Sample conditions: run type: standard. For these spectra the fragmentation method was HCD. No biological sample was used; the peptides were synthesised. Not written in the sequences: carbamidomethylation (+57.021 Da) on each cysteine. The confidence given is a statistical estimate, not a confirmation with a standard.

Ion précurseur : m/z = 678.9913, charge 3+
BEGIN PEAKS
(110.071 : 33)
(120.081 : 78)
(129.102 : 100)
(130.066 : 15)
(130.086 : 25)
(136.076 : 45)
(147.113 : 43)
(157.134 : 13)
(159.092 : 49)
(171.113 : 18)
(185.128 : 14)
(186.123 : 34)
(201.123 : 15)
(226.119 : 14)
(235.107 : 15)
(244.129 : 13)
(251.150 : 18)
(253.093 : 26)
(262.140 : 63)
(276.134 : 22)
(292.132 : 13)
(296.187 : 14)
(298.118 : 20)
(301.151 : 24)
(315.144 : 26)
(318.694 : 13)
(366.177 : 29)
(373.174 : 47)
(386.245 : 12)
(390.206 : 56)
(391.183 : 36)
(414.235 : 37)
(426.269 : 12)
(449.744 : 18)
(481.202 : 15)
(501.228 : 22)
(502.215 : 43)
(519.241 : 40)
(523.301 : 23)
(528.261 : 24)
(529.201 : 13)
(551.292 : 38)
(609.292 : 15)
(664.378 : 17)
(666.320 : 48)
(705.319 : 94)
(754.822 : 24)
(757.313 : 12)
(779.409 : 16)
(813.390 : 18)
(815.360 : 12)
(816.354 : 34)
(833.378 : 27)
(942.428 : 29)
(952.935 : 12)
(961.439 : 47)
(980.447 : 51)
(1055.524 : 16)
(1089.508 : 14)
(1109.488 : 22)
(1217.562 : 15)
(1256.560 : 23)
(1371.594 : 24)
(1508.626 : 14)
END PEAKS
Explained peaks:
y1 147.113
y2 262.140
y3 391.183
y4 519.241
y5 705.319
y6 833.378
y7 980.447
y8 1109.488
y9 1256.560
y10 1371.594
y11^2 754.822
y15^2 961.439
b2 171.113
b4 414.235
b6 664.378
b7 779.409
b7^2 390.206
b9 1055.524
b9^2 528.261
y1-18 129.102
y1-17 130.086
y2-18 244.129
y3-18 373.174
y4-18 501.228
y4-17 502.215
y6-18 815.360
y6-17 816.354
y15-17^2 952.935
GK internal 186.123
IH internal 251.150
HD internal 253.093
FQ internal 276.134
GKD internal 301.151
QW internal 315.144
DIH internal 366.177
DIHD internal 481.202
HDFE internal 529.201
H immonium 110.071
F immonium 120.081
W immonium 159.092
Putative IDs: {"IGKDIHDFEFQWQEDK": 0.99}
Elemental formula: C93H131N23O29 | Precursor error: +1.8 ppm | Share of listed intensity explained: 75% | Neutral mass: 2033.952 Da